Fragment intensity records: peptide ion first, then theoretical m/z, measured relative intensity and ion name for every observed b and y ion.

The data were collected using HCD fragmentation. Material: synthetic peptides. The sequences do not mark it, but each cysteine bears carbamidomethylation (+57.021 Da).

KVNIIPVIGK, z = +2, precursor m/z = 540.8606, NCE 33
147.113	75	y1
204.134	51	y2
228.171	10	b2
284.694	3	b5++
317.218	33	y3
333.221	10	b6++
342.214	7	b3
455.298	10	b4
513.340	100	y5
568.382	31	b5
626.424	23	y6
739.508	8	y7
764.503	38	b7
853.551	44	y8
877.587	11	b8
934.608	3	b9
952.619	23	y9

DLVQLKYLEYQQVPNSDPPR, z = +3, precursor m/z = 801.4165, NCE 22
369.224	21	y3
391.693	26	y7++
685.326	5	y6
697.372	11	b11++
761.401	32	b12++
782.379	100	y7
810.935	26	b13++
881.448	11	y8
973.572	5	b8
1009.506	5	y9
1102.614	11	b9
1620.863	5	b13

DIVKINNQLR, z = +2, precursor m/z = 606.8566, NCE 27
175.119	10	y1
229.118	68	b2
288.203	4	y2
328.187	22	b3
416.262	4	y3
443.267	83	y7++
456.282	6	b4
492.801	100	y8++
530.305	10	y4
549.343	22	y9++
569.366	20	b5
644.347	73	y5
683.409	3	b6
757.432	93	y6
885.526	60	y7
984.595	21	y8
1038.594	2	b9

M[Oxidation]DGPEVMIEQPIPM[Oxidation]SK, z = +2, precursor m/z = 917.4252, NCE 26
263.070	15	b2
320.091	9	b3
478.233	100	y4
546.186	6	b5
645.255	24	b6
688.370	35	y6
757.883	6	y13++
776.295	15	b7
816.428	6	y7
889.379	26	b8
945.471	38	y8
1018.422	6	b9
1058.555	24	y9
1146.481	15	b10
1189.596	56	y10
1288.664	9	y11
1356.617	15	b12

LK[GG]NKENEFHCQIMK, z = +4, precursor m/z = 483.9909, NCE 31
147.113	60	y1
243.141	10	b5+++
278.153	34	y2
340.167	10	y5++
356.229	9	b2
364.208	3	b5++
391.237	12	y3
408.696	24	y6++
421.230	4	b6++
472.223	7	b10+++
482.231	37	y7++
485.751	7	b7++
488.564	6	y11+++
514.909	17	b11+++
519.296	10	y4
526.578	47	y12+++
546.752	11	y8++
596.284	3	b13+++
603.773	38	y9++
607.291	100	y13+++
627.815	6	b9++
668.295	24	y10++
679.327	58	y5
707.830	11	b10++
732.342	14	y11++
771.860	40	b11++
789.364	41	y12++
816.385	22	y6
828.402	13	b12++
963.454	9	y7
1335.582	3	y10

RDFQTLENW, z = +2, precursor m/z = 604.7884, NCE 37
205.097	48	y1
272.135	22	b2
274.135	5	b4++
319.140	26	y2
324.659	5	b5++
419.204	16	b3
547.262	48	b4
648.310	86	b5
761.394	48	b6
890.437	100	b7
1004.480	53	b8

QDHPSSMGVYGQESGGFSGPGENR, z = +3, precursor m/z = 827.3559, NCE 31
175.119	21	y1
238.117	18	y4++
244.093	11	b2
286.643	12	y5++
289.162	32	y2
381.152	25	b3
418.204	5	y3
420.669	6	b8++
470.203	7	b9++
475.226	7	y4
478.204	9	b4
551.735	5	b10++
565.237	5	b5
572.279	44	y5
580.245	7	b11++
629.300	79	y6
644.275	5	b12++
652.269	15	b6
708.796	6	b13++
716.332	100	y7
783.309	7	b7
840.331	40	b8
863.401	34	y8
920.422	46	y9
939.399	76	b9
977.444	83	y10
1064.476	93	y11
1102.462	28	b10
1159.484	13	b11
1176.501	9	y23++
1193.518	38	y12
1287.542	7	b12
1321.577	8	y13
1378.598	21	y14
1541.661	6	y15

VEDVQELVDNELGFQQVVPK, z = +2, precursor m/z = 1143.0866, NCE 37
147.113	22	y1
229.118	33	b2
244.166	100	y2
343.234	25	y3
344.145	87	b3
442.302	5	y4
443.214	13	b4
570.361	10	y5
571.272	14	b5
698.420	6	y6
700.315	21	b6
813.399	10	b7
845.488	5	y7
902.509	12	y8
912.467	4	b8
1015.594	5	y9
1258.679	5	y11
1270.580	3	b11
1373.706	8	y12
1472.774	5	y13
1585.858	2	y14